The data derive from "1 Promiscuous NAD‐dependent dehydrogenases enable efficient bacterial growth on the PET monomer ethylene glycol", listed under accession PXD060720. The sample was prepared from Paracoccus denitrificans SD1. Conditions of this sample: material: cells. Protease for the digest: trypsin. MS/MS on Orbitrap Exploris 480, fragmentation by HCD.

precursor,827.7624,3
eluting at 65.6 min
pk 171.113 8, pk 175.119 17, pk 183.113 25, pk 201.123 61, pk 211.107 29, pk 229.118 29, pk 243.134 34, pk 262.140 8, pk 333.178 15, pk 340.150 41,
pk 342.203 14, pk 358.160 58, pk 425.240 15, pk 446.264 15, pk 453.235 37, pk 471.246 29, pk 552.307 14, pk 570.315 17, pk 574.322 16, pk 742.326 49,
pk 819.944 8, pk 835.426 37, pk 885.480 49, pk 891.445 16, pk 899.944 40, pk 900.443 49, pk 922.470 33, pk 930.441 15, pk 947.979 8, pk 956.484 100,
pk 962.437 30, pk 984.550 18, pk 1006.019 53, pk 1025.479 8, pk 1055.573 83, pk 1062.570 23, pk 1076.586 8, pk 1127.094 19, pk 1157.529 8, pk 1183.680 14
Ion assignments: {"262.140": "y2", "333.178": "y3", "446.264": "y4", "574.322": "y5", "1055.573": "y10", "1183.680": "y11", "835.426": "y15^2", "899.944": "y16^2", "956.484": "y17^2", "1006.019": "y18^2", "1062.570": "y19^2", "1127.094": "y20^2", "229.118": "b2", "358.160": "b3", "471.246": "b4", "570.315": "b5", "891.445": "y16-NH3^2", "947.979": "y17-NH3^2", "211.107": "b2-H2O", "340.150": "b3-H2O", "453.235": "b4-H2O", "552.307": "b5-H2O", "201.123": "a2", "171.113": "int VA", "243.134": "int EL", "342.203": "int VEL", "900.443": "y16^2+i"}
Peptide candidates:
1. EVELVIEDDQQKPDVAVQIADK	0.99
Modifications: none
Chemical formula: C107H177N27O40
Calculated monoisotopic mass: 2480.2646 Da
Intensity explained: 75%
Bond coverage: 12 of 21
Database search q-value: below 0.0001
Precursor neutral mass: 2480.265 Da